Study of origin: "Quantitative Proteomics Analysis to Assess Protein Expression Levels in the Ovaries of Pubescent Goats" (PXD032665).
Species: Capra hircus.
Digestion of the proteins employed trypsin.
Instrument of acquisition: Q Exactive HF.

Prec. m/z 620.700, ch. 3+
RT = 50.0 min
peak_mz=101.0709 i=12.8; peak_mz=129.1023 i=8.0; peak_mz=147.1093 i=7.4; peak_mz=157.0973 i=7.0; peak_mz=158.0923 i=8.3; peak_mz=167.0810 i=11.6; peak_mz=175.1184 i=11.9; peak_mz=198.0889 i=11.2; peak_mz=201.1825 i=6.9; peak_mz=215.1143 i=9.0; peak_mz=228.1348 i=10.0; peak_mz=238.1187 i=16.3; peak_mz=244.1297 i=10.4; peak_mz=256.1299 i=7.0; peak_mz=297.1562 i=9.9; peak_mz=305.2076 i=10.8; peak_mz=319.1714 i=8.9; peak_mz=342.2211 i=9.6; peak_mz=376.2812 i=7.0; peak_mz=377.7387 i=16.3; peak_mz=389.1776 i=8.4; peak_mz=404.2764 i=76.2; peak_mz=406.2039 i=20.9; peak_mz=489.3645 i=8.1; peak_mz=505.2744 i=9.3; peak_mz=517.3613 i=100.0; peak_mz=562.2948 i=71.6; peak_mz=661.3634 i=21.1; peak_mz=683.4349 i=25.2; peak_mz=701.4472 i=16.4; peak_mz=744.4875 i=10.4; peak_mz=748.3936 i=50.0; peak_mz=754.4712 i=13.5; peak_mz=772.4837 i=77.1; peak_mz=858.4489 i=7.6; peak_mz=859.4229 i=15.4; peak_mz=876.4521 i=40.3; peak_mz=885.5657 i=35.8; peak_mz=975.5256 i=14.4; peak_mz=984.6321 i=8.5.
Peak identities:
175.1184 → y1 +R
319.1714 → y3 +SG
406.2039 → y4 +S
505.2744 → y5 +V
562.2948 → y6 +G
661.3634 → y7 +V
748.3936 → y8 +S
876.4521 → y9 +Q
975.5256 → y10 +V
404.2764 → b1 +(itraq8)-V
517.3613 → b2 +L
701.4472 → b4 +PS
772.4837 → b5 +A
885.5657 → b6 +I
984.6321 → b7 +V
158.0923 → y1-NH3
215.1143 → y2-NH3
389.1776 → y4-NH3
858.4489 → y9-H2O
859.4229 → y9-NH3
683.4349 → b4-H2O
754.4712 → b5-H2O
376.2812 → a1
489.3645 → a2
744.4875 → a5
129.1023 → VG-CO internal
157.0973 → VG internal
228.1348 → VQ internal
238.1187 → PSA-H2O internal
244.1297 → SVG internal
256.1299 → PSA internal
101.0709 → immonium Q
Peptide: (itraq8)-VLPSAIVQSVGVSSGR
Probability correct: 0.99
Modified residues: an iTRAQ 8-plex tag on the N-terminus | Chemical formula: C74[13C]7H142N23[15N]O25 | Calculated monoisotopic mass: 1859.0783 Da | Order not fixed by the main ion series: P3-S4, S14-G15